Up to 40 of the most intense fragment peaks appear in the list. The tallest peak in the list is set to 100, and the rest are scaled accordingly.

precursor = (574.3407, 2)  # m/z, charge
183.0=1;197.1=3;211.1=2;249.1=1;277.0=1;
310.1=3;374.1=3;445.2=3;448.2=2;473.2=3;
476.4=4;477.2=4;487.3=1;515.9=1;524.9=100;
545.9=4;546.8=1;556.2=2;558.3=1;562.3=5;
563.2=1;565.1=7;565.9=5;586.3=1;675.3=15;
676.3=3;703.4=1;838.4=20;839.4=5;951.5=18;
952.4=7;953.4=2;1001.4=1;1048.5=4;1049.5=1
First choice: VPLYLNTSLK [near certain]
Chemical formula: C54H90N12O15
Theoretical neutral mass: 1146.6649 Da
Precursor mass error: +1.7 ppm
Matched intensity: 83%
Observed mass: 1146.667 Da
Residues the ladder does not order: T7-K10
Peak labels:
m/z 448.2: y4
m/z 562.3: y5
m/z 675.3: y6
m/z 838.4: y7
m/z 951.5: y8
m/z 476.4: y8++
m/z 1048.5: y9
m/z 524.9: y9++
m/z 197.1: b2
m/z 310.1: b3
m/z 473.2: b4
m/z 586.3: b5
m/z 445.2: a4
m/z 563.2: y5 iso1
m/z 676.3: y6 iso1
m/z 839.4: y7 iso1
m/z 952.4: y8 iso1
m/z 1049.5: y9 iso1

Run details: Experimental condition: run type: standard; material: synthetic tryptic peptide pool. MS instrument: Orbitrap Fusion ETD | fragmentation: CID. Fragment m/z values are accurate only to about 0.5. Origin: chemical peptide synthesis.